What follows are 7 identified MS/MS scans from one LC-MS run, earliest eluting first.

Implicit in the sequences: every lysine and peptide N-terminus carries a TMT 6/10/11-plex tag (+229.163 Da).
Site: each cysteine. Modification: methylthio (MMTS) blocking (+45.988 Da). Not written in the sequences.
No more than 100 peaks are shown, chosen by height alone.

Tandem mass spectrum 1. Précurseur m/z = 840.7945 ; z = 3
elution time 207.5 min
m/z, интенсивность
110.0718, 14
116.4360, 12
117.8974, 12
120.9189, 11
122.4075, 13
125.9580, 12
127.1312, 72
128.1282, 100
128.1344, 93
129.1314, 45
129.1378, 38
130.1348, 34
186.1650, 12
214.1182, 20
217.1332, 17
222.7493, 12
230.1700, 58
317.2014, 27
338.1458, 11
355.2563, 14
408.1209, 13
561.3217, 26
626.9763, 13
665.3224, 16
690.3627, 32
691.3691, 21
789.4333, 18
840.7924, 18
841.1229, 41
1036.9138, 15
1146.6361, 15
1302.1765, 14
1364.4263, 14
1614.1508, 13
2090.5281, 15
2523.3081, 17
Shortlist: {"SPFEVNVGMALGDANKVSAR": "90%"}
Peak assignments:
| m/z | ion |
|---|---|
| 128.1282 | reporter |
| 128.1344 | reporter |
| 127.1312 | reporter |
| 230.1700 | intact tag |
| 129.1314 | reporter |
| 841.1229 | p^3+ M+1 |
| 129.1378 | reporter |
| 130.1348 | reporter |
| 690.3627 | b4 |
| 317.2014 | b1 |
| 561.3217 | b3 |
| 691.3691 | b4 M+1 |
| 840.7924 | p^3+ |
| 789.4333 | b5 |
| 1146.6361 | y9 |

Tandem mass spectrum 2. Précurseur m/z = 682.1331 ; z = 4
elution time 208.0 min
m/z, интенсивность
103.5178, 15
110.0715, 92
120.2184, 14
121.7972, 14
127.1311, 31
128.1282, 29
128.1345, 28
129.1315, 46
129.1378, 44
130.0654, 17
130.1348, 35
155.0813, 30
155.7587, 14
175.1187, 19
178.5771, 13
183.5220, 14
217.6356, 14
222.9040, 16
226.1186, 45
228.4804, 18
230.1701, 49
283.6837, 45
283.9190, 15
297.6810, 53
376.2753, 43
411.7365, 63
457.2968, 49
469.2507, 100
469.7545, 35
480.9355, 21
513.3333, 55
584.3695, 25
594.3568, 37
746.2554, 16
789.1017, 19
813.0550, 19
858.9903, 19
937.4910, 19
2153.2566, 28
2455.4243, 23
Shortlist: {"AVGHLDDLPGALSTLSDLHAHK": "90%"}
Peak assignments:
| m/z | ion |
|---|---|
| 469.2507 | b7^2+ |
| 110.0715 | Imm-H |
| 411.7365 | b6^2+ |
| 513.3333 | y2 |
| 297.6810 | b4^2+ |
| 230.1701 | intact tag |
| 457.2968 | b3 |
| 129.1315 | reporter |
| 226.1186 | PGA internal |
| 129.1378 | reporter |
| 376.2753 | y1 |
| 594.3568 | b4 |
| 469.7545 | b7^2+ M+1 |
| 130.1348 | reporter |
| 127.1311 | reporter |
| 155.0813 | PG internal |
| 128.1282 | reporter |
| 128.1345 | reporter |
| 584.3695 | y3 |
| 937.4910 | b7 |

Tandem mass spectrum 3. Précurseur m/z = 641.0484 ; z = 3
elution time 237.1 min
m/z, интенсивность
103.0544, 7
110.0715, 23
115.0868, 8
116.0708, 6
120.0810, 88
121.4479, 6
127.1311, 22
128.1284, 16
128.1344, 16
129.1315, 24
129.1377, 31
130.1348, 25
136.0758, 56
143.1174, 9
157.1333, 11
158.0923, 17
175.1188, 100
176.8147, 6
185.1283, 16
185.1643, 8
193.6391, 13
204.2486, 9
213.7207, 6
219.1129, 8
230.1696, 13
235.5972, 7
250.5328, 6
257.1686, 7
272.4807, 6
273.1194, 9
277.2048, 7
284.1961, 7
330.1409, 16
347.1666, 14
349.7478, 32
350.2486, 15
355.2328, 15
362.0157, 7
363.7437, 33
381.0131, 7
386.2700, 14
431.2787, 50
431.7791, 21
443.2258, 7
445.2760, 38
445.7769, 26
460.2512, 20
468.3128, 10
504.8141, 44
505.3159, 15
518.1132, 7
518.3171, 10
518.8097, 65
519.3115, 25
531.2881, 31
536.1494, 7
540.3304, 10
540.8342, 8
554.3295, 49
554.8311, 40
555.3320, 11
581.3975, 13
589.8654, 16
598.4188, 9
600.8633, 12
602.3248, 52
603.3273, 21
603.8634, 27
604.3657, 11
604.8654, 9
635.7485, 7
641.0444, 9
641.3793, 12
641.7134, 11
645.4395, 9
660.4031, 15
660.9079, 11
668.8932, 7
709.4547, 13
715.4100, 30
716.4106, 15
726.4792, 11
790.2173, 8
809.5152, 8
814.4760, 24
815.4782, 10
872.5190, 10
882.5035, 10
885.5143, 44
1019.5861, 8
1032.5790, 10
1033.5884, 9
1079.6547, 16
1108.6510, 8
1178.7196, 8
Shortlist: {"RVIQYFAVIAAIGDR": "99%"}
Peak assignments:
| m/z | ion |
|---|---|
| 175.1188 | y1 |
| 120.0810 | Imm-F |
| 518.8097 | b6^2+ |
| 136.0758 | Imm-Y |
| 602.3248 | y6 |
| 554.3295 | b7^2+ |
| 885.5143 | y9 |
| 554.8311 | b7^2+ M+1 |
| 445.2760 | b5^2+ |
| 363.7437 | b4^2+ |
| 531.2881 | y5 |
| 129.1377 | reporter |
| 715.4100 | y7 |
| 603.8634 | b8^2+ |
| 445.7769 | b5^2+ M+1 |
| 130.1348 | reporter |
| 519.3115 | b6^2+ M+1 |
| 814.4760 | y8 |
| 129.1315 | reporter |
| 127.1311 | reporter |
| 603.3273 | y6 M+1 |
| 460.2512 | y4 |
| 158.0923 | y1-NH3 |
| 185.1283 | IA internal |
| 330.1409 | y3-NH3 |
| 128.1284 | reporter |
| 128.1344 | reporter |
| 716.4106 | y7 M+1 |
| 660.4031 | b9^2+ |
| 355.2328 | b4-NH3^2+ |
| 386.2700 | b1 |
| 347.1666 | y3 |
| 581.3975 | b3-NH3 |
| 709.4547 | b4-NH3 |
| 230.1696 | intact tag |
| 193.6391 | b1^2+ |
| 641.3793 | p^3+ M+1 |
| 157.1333 | IA-CO internal |
| 660.9079 | b9^2+ M+1 |
| 641.7134 | p^3+ M+2 |
| 604.3657 | b8^2+ M+1 |
| 726.4792 | b4 |
| 555.3320 | b7^2+ M+2 |
| 468.3128 | b2-NH3 |
| 872.5190 | b5-NH3 |
| 1032.5790 | y10 |
| 815.4782 | y8 M+1 |
| 273.1194 | y2-NH3 |
| 641.0444 | p^3+ |
| 598.4188 | b3 |
| 1033.5884 | y10 M+1 |
| 604.8654 | b8^2+ M+2 |
| 219.1129 | FA internal |
| 1019.5861 | b6-NH3 |
| 443.2258 | y4-NH3 |
| 284.1961 | AVI internal |

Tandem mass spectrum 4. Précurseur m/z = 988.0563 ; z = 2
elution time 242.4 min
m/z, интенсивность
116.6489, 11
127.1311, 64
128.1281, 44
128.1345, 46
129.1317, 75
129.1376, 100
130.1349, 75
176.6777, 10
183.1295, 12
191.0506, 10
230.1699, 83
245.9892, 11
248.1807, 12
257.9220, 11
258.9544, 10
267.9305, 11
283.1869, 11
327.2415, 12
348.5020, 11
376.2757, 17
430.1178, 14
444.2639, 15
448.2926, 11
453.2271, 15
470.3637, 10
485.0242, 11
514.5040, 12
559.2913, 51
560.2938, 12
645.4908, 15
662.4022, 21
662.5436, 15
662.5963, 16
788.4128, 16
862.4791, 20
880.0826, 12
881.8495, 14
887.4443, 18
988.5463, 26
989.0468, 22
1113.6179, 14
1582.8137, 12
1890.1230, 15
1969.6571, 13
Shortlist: {"VDDAWALLAEATNK": "90%"}
Peak assignments:
| m/z | ion |
|---|---|
| 129.1376 | reporter |
| 230.1699 | intact tag |
| 129.1317 | reporter |
| 130.1349 | reporter |
| 127.1311 | reporter |
| 559.2913 | b3 |
| 128.1345 | reporter |
| 128.1281 | reporter |
| 662.4022 | y4 |
| 862.4791 | y6 |
| 887.4443 | b6 |
| 376.2757 | y1 |
| 444.2639 | b2 |
| 1113.6179 | b8 |
| 560.2938 | b3 M+1 |

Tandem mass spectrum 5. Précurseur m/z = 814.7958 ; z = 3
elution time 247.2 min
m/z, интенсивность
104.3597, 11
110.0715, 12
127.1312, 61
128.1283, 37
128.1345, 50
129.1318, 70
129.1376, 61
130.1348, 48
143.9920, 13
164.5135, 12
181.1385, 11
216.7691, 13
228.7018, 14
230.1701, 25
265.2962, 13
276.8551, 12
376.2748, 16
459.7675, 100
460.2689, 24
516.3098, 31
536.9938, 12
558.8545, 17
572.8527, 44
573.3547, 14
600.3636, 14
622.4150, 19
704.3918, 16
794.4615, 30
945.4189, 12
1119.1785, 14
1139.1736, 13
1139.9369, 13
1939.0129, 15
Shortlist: {"TKDDIIICEIGDVFK": "90%"}
Peak assignments:
| m/z | ion |
|---|---|
| 459.7675 | b4^2+ |
| 129.1318 | reporter |
| 127.1312 | reporter |
| 129.1376 | reporter |
| 128.1345 | reporter |
| 130.1348 | reporter |
| 572.8527 | b6^2+ |
| 128.1283 | reporter |
| 516.3098 | b5^2+ |
| 794.4615 | y5 |
| 230.1701 | intact tag |
| 460.2689 | b4^2+ M+1 |
| 622.4150 | y3 |
| 376.2748 | y1 |
| 573.3547 | b6^2+ M+1 |

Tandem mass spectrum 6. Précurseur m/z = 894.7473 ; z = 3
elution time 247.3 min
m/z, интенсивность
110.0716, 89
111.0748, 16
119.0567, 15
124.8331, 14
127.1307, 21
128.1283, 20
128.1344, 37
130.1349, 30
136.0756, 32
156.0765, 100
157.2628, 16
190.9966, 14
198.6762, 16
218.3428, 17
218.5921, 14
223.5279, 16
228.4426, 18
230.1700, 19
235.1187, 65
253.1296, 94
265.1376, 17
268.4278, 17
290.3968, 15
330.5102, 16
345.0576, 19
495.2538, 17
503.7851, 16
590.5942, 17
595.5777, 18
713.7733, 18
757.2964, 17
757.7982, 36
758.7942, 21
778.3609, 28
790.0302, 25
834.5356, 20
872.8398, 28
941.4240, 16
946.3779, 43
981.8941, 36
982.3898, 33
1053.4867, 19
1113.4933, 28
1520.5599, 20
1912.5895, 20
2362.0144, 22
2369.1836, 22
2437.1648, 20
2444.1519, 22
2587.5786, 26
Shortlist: {"TSDMGGYATCHDFTEAVIAALPH": "90%"}
Peak assignments:
| m/z | ion |
|---|---|
| 156.0765 | y1 |
| 253.1296 | y2 |
| 110.0716 | Imm-H |
| 235.1187 | y2-H2O |
| 946.3779 | b15^2+ |
| 128.1344 | reporter |
| 981.8941 | b16^2+ |
| 757.7982 | b12^2+ |
| 982.3898 | b16^2+ M+1 |
| 136.0756 | Imm-Y |
| 130.1349 | reporter |
| 778.3609 | b6 |
| 127.1307 | reporter |
| 128.1283 | reporter |
| 230.1700 | intact tag |
| 111.0748 | Imm-H M+1 |
| 941.4240 | b7 |

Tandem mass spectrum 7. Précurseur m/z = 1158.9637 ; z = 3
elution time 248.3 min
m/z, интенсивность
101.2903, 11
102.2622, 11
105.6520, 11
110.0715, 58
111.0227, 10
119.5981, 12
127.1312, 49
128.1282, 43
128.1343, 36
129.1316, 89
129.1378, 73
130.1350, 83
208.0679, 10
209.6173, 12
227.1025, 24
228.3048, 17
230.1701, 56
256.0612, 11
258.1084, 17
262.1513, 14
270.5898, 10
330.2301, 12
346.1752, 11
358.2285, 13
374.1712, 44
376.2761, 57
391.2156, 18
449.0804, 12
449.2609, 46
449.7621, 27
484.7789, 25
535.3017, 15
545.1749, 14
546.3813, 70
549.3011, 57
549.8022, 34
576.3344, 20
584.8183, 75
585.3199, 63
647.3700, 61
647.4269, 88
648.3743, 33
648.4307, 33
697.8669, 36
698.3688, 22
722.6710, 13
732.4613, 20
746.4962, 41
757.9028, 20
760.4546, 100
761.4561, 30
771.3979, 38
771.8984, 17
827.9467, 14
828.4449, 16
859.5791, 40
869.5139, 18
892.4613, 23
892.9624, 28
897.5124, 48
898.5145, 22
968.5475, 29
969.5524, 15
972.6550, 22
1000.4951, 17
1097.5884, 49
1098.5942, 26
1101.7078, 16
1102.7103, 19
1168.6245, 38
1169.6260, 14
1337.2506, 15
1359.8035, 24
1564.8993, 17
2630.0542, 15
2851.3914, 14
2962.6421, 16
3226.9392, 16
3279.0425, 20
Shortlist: {"QFAAIHAEAPEFIEM(ox)SVEQEILVTGIK": "99%"}
Peak assignments:
| m/z | ion |
|---|---|
| 760.4546 | b5 |
| 129.1316 | reporter |
| 647.4269 | y4 |
| 130.1350 | reporter |
| 584.8183 | b9^2+ |
| 129.1378 | reporter |
| 546.3813 | y3 |
| 585.3199 | b9^2+ M+1 |
| 647.3700 | b4 |
| 110.0715 | Imm-H |
| 549.3011 | b8^2+ |
| 376.2761 | y1 |
| 230.1701 | intact tag |
| 1097.5884 | b8 |
| 127.1312 | reporter |
| 897.5124 | b6 |
| 449.2609 | b6^2+ |
| 374.1712 | PEF internal |
| 128.1282 | reporter |
| 746.4962 | y5 |
| 859.5791 | y6 |
| 771.3979 | b12^2+ |
| 1168.6245 | b9 |
| 697.8669 | b11^2+ |
| 128.1343 | reporter |
| 549.8022 | b8^2+ M+1 |
| 648.4307 | y4 M+1 |
| 648.3743 | b4 M+1 |
| 761.4561 | b5 M+1 |
| 968.5475 | b7 |
| 892.9624 | b14^2+ M+1 |
| 449.7621 | b6^2+ M+1 |
| 1098.5942 | b8 M+1 |
| 484.7789 | b7^2+ |
| 227.1025 | PE internal |
| 892.4613 | b14^2+ |
| 698.3688 | b11^2+ M+1 |
| 972.6550 | y7 |
| 898.5145 | b6 M+1 |
| 576.3344 | b3 |
| 732.4613 | a5 |
| 1102.7103 | y8 M+1 |
| 869.5139 | a6 |
| 1000.4951 | b16-H2O^2+ |
| 771.8984 | b12^2+ M+1 |
| 258.1084 | EQ internal |
| 1101.7078 | y8 |
| 828.4449 | b13^2+ M+1 |
| 969.5524 | b7 M+1 |
| 1169.6260 | b9 M+1 |
| 827.9467 | b13^2+ |
| 358.2285 | b1 |
| 330.2301 | a1 |

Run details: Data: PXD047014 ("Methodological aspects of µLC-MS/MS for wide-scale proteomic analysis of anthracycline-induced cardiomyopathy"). Source organism: Oryctolagus cuniculus. Experimental condition: strain: New Zealand White; material: left ventricular myocardium; tmt channels: daunorubicin-treated and saline control, 3 animals each. Cleavage enzyme: trypsin. The peptide ions were fragmented by HCD; the mass spectrometer was Q Exactive.